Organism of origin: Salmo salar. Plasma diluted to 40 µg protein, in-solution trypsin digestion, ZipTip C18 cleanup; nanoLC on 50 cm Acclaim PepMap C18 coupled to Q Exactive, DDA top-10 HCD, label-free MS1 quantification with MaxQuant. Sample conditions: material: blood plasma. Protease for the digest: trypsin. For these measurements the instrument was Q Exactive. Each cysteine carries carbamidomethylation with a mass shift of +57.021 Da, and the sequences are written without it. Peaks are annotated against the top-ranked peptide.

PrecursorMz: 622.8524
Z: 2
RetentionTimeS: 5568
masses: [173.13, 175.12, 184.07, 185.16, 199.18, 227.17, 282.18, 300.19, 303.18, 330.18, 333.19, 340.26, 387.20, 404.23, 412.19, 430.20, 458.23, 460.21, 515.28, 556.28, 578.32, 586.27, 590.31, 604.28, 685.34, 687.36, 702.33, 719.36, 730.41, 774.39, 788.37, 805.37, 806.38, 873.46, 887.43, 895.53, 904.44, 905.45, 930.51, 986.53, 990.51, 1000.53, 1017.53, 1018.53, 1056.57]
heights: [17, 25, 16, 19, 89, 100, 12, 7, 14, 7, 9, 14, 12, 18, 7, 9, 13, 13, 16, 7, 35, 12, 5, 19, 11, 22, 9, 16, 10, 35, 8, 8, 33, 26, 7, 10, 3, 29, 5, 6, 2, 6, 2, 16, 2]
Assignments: none
Candidate: no peptide assigned